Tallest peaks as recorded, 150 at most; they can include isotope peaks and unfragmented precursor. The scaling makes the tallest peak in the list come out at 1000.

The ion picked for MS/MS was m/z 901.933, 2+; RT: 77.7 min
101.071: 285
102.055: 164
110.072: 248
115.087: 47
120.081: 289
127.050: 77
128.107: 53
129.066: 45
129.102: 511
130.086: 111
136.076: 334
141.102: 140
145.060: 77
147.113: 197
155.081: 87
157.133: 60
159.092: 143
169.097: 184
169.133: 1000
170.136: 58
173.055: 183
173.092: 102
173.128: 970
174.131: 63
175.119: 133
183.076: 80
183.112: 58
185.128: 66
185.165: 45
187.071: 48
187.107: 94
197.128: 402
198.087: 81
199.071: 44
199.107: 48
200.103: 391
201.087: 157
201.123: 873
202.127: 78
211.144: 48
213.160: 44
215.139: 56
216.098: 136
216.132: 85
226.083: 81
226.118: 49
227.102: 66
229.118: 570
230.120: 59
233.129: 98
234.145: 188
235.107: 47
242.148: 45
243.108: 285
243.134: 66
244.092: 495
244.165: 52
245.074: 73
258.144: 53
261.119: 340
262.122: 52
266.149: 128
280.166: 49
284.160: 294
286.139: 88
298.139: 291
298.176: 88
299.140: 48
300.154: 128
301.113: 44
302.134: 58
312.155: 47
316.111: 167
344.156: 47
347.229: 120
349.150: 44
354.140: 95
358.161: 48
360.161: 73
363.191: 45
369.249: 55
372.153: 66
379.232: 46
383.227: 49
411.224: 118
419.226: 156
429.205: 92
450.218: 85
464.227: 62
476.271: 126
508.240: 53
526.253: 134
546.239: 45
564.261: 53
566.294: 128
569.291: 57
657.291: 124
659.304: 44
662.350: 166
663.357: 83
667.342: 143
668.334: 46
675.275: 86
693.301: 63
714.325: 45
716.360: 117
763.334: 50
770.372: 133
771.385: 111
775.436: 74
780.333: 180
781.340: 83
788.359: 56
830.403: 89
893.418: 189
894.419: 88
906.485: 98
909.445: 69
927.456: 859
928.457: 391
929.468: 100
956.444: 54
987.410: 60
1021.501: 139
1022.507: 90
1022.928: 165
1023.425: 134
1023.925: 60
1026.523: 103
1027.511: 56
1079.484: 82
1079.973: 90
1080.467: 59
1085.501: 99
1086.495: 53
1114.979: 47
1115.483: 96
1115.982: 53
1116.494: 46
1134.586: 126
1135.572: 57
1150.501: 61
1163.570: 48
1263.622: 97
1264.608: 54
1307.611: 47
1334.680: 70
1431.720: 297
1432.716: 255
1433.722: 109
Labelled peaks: 147.113 y1 +K, 234.145 y2 +S, 347.229 y3 +I, 476.271 y4 +E, 662.350 y5 +W, 775.436 y6 +L, 906.485 y7 +M, 1021.501 y8 +D, 1134.586 y9 +I, 1263.622 y10 +E, 1334.680 y11 +A, 1431.720 y12 +P, 716.360 y12++, 173.055 b2 +GD, 244.092 b3 +A, 372.153 b4 +Q, 129.102 y1-H2O, 130.086 y1-NH3, 216.132 y2-H2O, 771.385 y13-H2O++, 226.083 b3-H2O, 354.140 b4-H2O, 145.060 a2, 216.098 a3, 344.156 a4, 893.418 parent-NH3++, 298.139 int. PAE, 358.161 int. EID, 360.161 int. IDM, 411.224 int. PAEI, 526.253 int. PAEID, 546.239 int. DMLW, 657.291 int. PAEIDM, 101.071 imm(Q), 102.055 imm(E), 159.092 imm(W), 299.140 int. PAE 13C, 663.357 y5 13C, 1022.507 y8 13C, 1432.716 y12 13C, 1433.722 y12 13C2
Candidate: GDAQPAEIDMLWEISK
Est. probability: 99%
Mods: none; Elemental formula: C79H123N19O27S; Intensity explained: 29%; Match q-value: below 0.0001; From protein: NADH dehydrogenase [ubiquinone] flavoprotein 1, mitochondrial (ND-51, Q9VMI3); Taxon: Drosophila melanogaster; Measured neutral mass: 1801.851 Da

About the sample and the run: Sample from Drosophila melanogaster. Cleaved with trypsin. The peptide ions were fragmented by HCD; the mass spectrometer was Q Exactive.